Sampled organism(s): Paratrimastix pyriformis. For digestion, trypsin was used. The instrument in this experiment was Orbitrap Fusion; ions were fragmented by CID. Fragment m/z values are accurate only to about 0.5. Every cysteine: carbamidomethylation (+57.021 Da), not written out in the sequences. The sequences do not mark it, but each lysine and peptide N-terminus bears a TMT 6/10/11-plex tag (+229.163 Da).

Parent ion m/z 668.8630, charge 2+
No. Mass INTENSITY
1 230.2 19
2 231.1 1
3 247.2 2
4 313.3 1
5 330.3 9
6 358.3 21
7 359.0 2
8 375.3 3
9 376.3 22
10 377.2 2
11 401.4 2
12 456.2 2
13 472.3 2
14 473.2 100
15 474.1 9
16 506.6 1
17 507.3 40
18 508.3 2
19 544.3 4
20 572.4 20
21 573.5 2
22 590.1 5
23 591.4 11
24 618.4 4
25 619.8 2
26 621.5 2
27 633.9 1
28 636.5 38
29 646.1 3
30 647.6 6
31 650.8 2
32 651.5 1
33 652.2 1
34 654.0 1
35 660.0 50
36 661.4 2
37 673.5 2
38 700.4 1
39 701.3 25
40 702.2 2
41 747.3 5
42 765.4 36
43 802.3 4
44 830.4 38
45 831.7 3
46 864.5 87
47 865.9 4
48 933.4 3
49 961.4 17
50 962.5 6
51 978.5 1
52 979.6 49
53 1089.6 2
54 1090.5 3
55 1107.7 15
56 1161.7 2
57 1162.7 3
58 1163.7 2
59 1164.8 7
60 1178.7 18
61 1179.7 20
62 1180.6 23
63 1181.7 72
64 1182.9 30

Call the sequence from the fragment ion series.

The precursor ion (m/z 668.8630, charge 2+) has a neutral mass of 1335.711 Da.

y ladder, starting at 19.018 for water plus a proton, read from the C-terminus:
y1 376.3: +357.3 = K(+229.16)
y2 507.3: +131.0 = M
y3 636.5: +129.2 = E
y4 765.4: +128.9 = E
y5 864.5: +99.1 = V
y6 979.6: +115.1 = D
From: last y ion; to: whole peptide (MH+); difference: 357.1 = Q with the terminal +229.16

b series, read from the N-terminus, starting from a proton (1.007):
b1 358.3: +357.3 = Q with the terminal +229.16
b2 473.2: +114.9 = D
b3 572.4: +99.2 = V
b4 701.3: +128.9 = E
b5 830.4: +129.1 = E
b6 961.4: +131.0 = M
Step from the final b ion to the whole peptide (MH+ - H2O): 357.3 = K(+229.16)

For the matched peptide, QDVEEMK, the calculated mass is 1335.711 Da.

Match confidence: 0.99
Ion assignments: 473.2 (b2), 864.5 (y5), 660.0 (precursor-H2O^2), 979.6 (y6), 507.3 (y2), 636.5 (y3), 830.4 (b5), 765.4 (y4), 701.3 (b4), 376.3 (y1), 358.3 (b1), 572.4 (b3), 961.4 (b6), 474.1 (b2 iso1), 330.3 (a1), 802.3 (a5), 618.4 (y3-H2O), 544.3 (a3), 508.3 (y2 iso1), 573.5 (b3 iso1), 377.2 (y1 iso1), 702.2 (b4 iso1)